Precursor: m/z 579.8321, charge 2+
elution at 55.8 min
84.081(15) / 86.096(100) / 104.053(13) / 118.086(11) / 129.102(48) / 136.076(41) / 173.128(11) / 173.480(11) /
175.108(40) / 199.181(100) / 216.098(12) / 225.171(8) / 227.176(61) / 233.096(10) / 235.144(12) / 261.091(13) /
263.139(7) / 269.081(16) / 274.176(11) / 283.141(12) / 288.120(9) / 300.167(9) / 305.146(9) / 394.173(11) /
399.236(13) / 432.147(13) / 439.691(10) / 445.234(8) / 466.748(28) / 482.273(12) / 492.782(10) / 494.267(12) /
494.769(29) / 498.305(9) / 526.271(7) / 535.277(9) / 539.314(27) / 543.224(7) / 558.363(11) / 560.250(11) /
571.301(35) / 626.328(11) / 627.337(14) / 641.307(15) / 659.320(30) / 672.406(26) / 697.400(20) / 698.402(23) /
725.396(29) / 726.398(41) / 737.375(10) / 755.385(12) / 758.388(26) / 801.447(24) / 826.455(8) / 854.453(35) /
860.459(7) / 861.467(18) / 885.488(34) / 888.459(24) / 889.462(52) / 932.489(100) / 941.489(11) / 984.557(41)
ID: IIMENGKVVGV
Estimated confidence: high, 98%
Mods: none
Error: +1.6 ppm
Species: Homo sapiens
Fragment matches:
  84.081 immonium K-NH3
  86.096 immonium L/I
  104.053 immonium M
  118.086 y1
  175.108 y2
  199.181 a2
  227.176 b2
  233.096 int ME-CO
  261.091 int ME
  274.176 y3
  300.167 int NGK
  399.236 int NGKV
  466.748 y9²⁺
  492.782 b9²⁺
  558.363 y6
  672.406 y7
  801.447 y8
  885.488 b8
  932.489 y9
  984.557 b9

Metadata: Source organism: Homo sapiens. HLA-I complexes from SK-N-MC/HLA-A*02:01 cells were immunoprecipitated (bb7.2 then w6/32) and acid-eluted. Peptides were fractionated on monolithic C18 RP-HPLC into pools, then analysed label-free on an Orbitrap Fusion. Conditions of this sample: run type: fraction series; strain: SK-N-MC expressing HLA-A*02:01; material: cells; health: Ewing sarcoma; treatment: interferon gamma; dose: 100 IU/mL; time: 24 h; extract: HLA class I peptides (bb7.2 immunoprecipitation); fraction: 8. These are peptides measured without any protease digest. These are HCD spectra acquired on Orbitrap Fusion.